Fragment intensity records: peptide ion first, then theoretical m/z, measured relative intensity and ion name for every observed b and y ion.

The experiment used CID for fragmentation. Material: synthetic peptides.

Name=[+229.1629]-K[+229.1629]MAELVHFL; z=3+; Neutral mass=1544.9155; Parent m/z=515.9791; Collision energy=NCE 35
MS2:
279.170 | 10 [y2+]
414.734 | 11 [y7++]
416.229 | 4 [y3+]
459.778 | 23 [b4++]
565.854 | 100 [b6++]
634.383 | 62 [b7++]
1130.701 | 2 [b6+]

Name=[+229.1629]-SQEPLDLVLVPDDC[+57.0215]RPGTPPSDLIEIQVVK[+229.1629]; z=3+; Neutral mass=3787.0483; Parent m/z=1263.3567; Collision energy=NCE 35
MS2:
376.276 | 10 [y1+]
445.261 | 6 [b2+]
472.803 | 4 [y6++]
475.344 | 10 [y2+]
574.413 | 38 [y3+]
585.887 | 1 [y8++]
671.356 | 3 [b4+]
686.916 | 2 [y10++]
702.471 | 10 [y4+]
735.442 | 2 [y11++]
784.440 | 9 [b5+]
815.555 | 16 [y5+]
834.493 | 2 [y13++]
863.003 | 2 [y14++]
899.467 | 93 [b6+]
911.530 | 4 [y15++]
944.598 | 8 [y6+]
984.009 | 12 [b15++]
989.580 | 8 [y16++]
1012.551 | 24 [b7+]
1032.535 | 3 [b16++]
1057.682 | 5 [y7+]
1061.046 | 19 [b17++]
1069.596 | 100 [y17++]
1111.620 | 45 [b8+]
1127.109 | 67 [y18++]
1160.096 | 6 [b19++]
1170.766 | 53 [y8+]
1184.623 | 6 [y19++]
1208.623 | 5 [b20++]
1224.704 | 62 [b9+]
1233.149 | 80 [y20++]
1282.683 | 14 [y21++]
1285.793 | 5 [y9+]
1309.652 | 35 [b22++]
1323.772 | 91 [b10+]
1339.225 | 25 [y22++]
1366.194 | 4 [b23++]
1372.825 | 2 [y10+]
1388.759 | 17 [y23++]
1420.825 | 3 [b11+]
1422.736 | 11 [b24++]
1445.302 | 75 [y24++]
1469.878 | 4 [y11+]
1487.257 | 20 [b25++]
1502.815 | 10 [y25++]
1535.852 | 20 [b12+]
1543.800 | 12 [b26++]
1559.357 | 2 [y26++]
1566.930 | 22 [y12+]
1607.829 | 83 [b27++]
1650.879 | 45 [b13+]
1657.363 | 12 [b28++]
1667.978 | 2 [y13+]
1672.405 | 7 [y28++]
1706.897 | 13 [b29++]
1736.434 | 4 [y29++]
1822.052 | 10 [y15+]

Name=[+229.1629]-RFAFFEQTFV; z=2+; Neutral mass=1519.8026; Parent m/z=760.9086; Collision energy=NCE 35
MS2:
265.155 | 3 [y2+]
386.271 | 4 [b1+]
449.760 | 5 [b5++]
494.261 | 1 [y4+]
514.282 | 25 [b6++]
533.340 | 2 [b2+]
578.311 | 43 [b7++]
604.377 | 7 [b3+]
628.835 | 92 [b8++]
702.369 | 100 [b9++]
751.445 | 11 [b4+]
898.514 | 9 [b5+]
1027.556 | 17 [b6+]
1155.615 | 12 [b7+]
1256.662 | 10 [b8+]

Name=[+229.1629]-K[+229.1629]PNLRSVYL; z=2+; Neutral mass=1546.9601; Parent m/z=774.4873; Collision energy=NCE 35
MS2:
295.165 | 2 [y2+]
456.308 | 4 [b4++]
534.358 | 19 [b5++]
577.874 | 8 [b6++]
587.428 | 81 [b1+]
627.408 | 42 [b7++]
637.367 | 6 [y5+]
708.940 | 74 [b8++]
750.451 | 8 [y6+]
798.524 | 6 [b3+]
911.608 | 4 [b4+]
961.547 | 100 [y8+]

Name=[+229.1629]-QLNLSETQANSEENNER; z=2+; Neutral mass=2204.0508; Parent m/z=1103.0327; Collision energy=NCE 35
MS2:
358.229 | 30 [b1+]
418.204 | 2 [y3+]
471.313 | 23 [b2+]
531.726 | 4 [y9++]
532.247 | 30 [y4+]
585.356 | 76 [b3+]
661.290 | 35 [y5+]
698.440 | 55 [b4+]
785.472 | 37 [b5+]
790.333 | 16 [y6+]
810.858 | 1 [y14++]
877.365 | 36 [y7+]
914.514 | 60 [b6+]
924.422 | 3 [y16++]
991.408 | 36 [y8+]
1015.562 | 32 [b7+]
1062.445 | 58 [y9+]
1143.621 | 51 [b8+]
1190.503 | 29 [y10+]
1214.658 | 41 [b9+]
1291.551 | 78 [y11+]
1328.701 | 47 [b10+]
1415.733 | 12 [b11+]
1420.594 | 24 [y12+]
1507.625 | 100 [y13+]
1544.775 | 16 [b12+]
1620.710 | 35 [y14+]
1673.818 | 15 [b13+]
1734.753 | 38 [y15+]
1787.861 | 2 [b14+]
1847.837 | 29 [y16+]
1901.904 | 3 [b15+]

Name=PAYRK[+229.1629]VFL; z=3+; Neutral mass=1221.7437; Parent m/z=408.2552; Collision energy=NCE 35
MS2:
132.102 | 2 [y1+]
169.097 | 4 [b2+]
279.170 | 8 [y2+]
378.239 | 2 [y3+]
423.263 | 3 [b5++]
446.303 | 3 [y5++]
472.798 | 41 [b6++]
527.834 | 84 [y6++]
546.332 | 53 [b7++]
563.353 | 100 [y7++]

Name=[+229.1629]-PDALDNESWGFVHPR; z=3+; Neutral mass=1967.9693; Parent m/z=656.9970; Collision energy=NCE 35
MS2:
205.119 | 1 [y3++]
254.653 | 4 [y4++]
272.172 | 29 [y2+]
328.187 | 5 [y5++]
356.698 | 9 [y6++]
409.231 | 31 [y3+]
442.250 | 17 [b2+]
449.738 | 10 [y7++]
493.254 | 27 [y8++]
508.299 | 31 [y4+]
513.287 | 25 [b3+]
557.775 | 11 [y9++]
614.797 | 29 [y10++]
626.371 | 44 [b4+]
672.310 | 4 [y11++]
712.389 | 100 [y6+]
728.852 | 5 [y12++]
741.398 | 48 [b5+]
764.371 | 13 [y13++]
849.410 | 73 [b13++]
855.441 | 18 [b6+]
897.936 | 16 [b14++]
898.468 | 45 [y7+]
984.484 | 24 [b7+]
985.500 | 31 [y8+]
1071.516 | 28 [b8+]
1114.543 | 2 [y9+]
1257.595 | 3 [b9+]
1314.616 | 5 [b10+]
1461.685 | 2 [b11+]
1560.753 | 5 [b12+]

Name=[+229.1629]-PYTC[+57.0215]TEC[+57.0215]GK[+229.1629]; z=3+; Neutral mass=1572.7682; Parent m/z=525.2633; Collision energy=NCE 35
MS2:
297.168 | 13 [y3++]
327.223 | 3 [b1+]
361.689 | 4 [y4++]
376.276 | 36 [y1+]
412.213 | 11 [y5++]
433.297 | 75 [y2+]
490.286 | 63 [b2+]
492.228 | 43 [y6++]
542.752 | 8 [y7++]
591.334 | 20 [b3+]
593.328 | 100 [y3+]
624.284 | 2 [y8++]
722.370 | 38 [y4+]
751.365 | 9 [b4+]
823.418 | 26 [y5+]
852.412 | 4 [b5+]
981.455 | 4 [b6+]

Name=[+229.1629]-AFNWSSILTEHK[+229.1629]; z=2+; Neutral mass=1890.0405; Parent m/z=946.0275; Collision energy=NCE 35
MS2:
301.207 | 17 [b1+]
376.276 | 57 [y1+]
448.276 | 26 [b2+]
485.300 | 1 [y6++]
513.335 | 100 [y2+]
528.816 | 2 [y7++]
562.319 | 54 [b3+]
642.377 | 27 [y3+]
665.372 | 2 [y9++]
722.393 | 3 [y10++]
743.425 | 66 [y4+]
748.398 | 54 [b4+]
758.393 | 6 [b11++]
795.927 | 8 [y11++]
835.430 | 43 [b5+]
856.509 | 80 [y5+]
922.462 | 60 [b6+]
969.593 | 25 [y6+]
1035.546 | 58 [b7+]
1056.625 | 43 [y7+]
1143.657 | 80 [y8+]
1148.630 | 60 [b8+]
1249.678 | 24 [b9+]
1329.736 | 31 [y9+]
1378.720 | 53 [b10+]
1443.779 | 25 [y10+]
1515.779 | 28 [b11+]
1590.848 | 23 [y11+]

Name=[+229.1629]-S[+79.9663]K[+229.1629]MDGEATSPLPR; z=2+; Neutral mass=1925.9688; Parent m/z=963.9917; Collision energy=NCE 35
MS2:
397.169 | 3 [b1+]
464.248 | 2 [y9++]
482.309 | 14 [y4+]
569.341 | 11 [y5+]
587.282 | 2 [y11++]
629.301 | 1 [b7++]
670.388 | 5 [y6+]
679.825 | 1 [b8++]
723.341 | 4 [b9++]
741.425 | 27 [y7+]
754.426 | 3 [b2+]
765.911 | 14 [y12++]
771.867 | 2 [b10++]
828.409 | 16 [b11++]
870.468 | 24 [y8+]
885.467 | 16 [b3+]
927.489 | 100 [y9+]
1000.494 | 41 [b4+]
1042.516 | 5 [y10+]
1057.515 | 2 [b5+]
1173.557 | 6 [y11+]
1186.558 | 6 [b6+]
1257.595 | 2 [b7+]
1358.643 | 3 [b8+]
1445.675 | 1 [b9+]
1530.815 | 5 [y12+]
1655.812 | 7 [b11+]
1752.864 | 1 [b12+]

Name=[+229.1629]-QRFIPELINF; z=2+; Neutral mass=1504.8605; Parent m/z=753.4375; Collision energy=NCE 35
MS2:
280.129 | 3 [y2+]
358.229 | 1 [b1+]
393.213 | 1 [y3+]
436.271 | 1 [b5++]
500.793 | 14 [b6++]
514.330 | 2 [b2+]
557.335 | 21 [b7++]
613.877 | 24 [b8++]
635.340 | 2 [y5+]
661.398 | 4 [b3+]
670.898 | 100 [b9++]
732.393 | 18 [y6+]
774.482 | 21 [b4+]
1000.578 | 7 [b6+]
1113.662 | 11 [b7+]
1226.746 | 15 [b8+]